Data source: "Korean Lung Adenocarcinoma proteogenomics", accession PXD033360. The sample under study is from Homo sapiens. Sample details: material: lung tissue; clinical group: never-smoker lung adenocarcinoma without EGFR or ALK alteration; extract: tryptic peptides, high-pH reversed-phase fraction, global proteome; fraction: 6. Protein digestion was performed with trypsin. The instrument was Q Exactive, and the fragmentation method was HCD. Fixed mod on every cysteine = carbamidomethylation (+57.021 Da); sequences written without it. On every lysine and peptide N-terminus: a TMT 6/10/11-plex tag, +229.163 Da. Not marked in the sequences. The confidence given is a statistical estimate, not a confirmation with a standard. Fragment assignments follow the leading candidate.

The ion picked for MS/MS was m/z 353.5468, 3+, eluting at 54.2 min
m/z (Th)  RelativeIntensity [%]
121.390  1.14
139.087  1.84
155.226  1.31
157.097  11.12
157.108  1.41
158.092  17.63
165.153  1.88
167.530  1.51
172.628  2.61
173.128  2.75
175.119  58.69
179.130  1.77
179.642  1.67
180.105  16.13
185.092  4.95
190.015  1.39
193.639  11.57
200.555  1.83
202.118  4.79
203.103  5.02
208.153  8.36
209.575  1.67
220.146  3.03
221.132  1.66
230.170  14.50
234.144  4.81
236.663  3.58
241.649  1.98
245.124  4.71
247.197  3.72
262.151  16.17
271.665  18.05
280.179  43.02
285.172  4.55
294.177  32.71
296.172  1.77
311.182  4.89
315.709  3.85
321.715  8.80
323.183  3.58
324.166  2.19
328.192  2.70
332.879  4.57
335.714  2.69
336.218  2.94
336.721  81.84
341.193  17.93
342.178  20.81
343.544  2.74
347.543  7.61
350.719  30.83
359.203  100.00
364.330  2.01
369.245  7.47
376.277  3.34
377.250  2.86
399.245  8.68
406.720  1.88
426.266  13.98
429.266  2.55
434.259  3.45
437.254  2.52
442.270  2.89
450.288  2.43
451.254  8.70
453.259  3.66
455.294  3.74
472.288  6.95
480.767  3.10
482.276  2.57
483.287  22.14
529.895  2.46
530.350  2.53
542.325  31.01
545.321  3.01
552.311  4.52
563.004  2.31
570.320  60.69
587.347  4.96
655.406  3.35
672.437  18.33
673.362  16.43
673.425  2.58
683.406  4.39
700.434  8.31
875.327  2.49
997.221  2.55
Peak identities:
ion	m/z
internal PS-CO	157.10
y1-H2O	157.11
y1-NH3	158.09
y1	175.12
y3(2+)	180.11
internal PS	185.09
b1(2+)	193.64
intact tag	230.17
y2-NH3	245.12
y2	262.15
b4-H2O(2+)	285.17
b4(2+)	294.18
y3-H2O	341.19
y3-NH3	342.18
parent-H2O(3+)	347.54
b5(2+)	350.72
y3	359.20
b6(2+)	399.25
b2-NH3	426.27
y4	472.29
b3-NH3	483.29
b4-NH3	570.32
b4	587.35
a5	672.44
y7	673.36
b5-NH3	683.41
b5	700.43
Shortlist:
  RGGSLPSR	secure
PTMs: only the fixed ones | Calculated monoisotopic mass: 1057.6195 Da | Precursor mass error: -0.9 ppm | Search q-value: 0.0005 | Protein match: Basement membrane-specific heparan sulfate proteoglycan core protein (HSPG2, P98160) | Observed mass: 1057.619 Da | Stretches of unproven order: G2-S4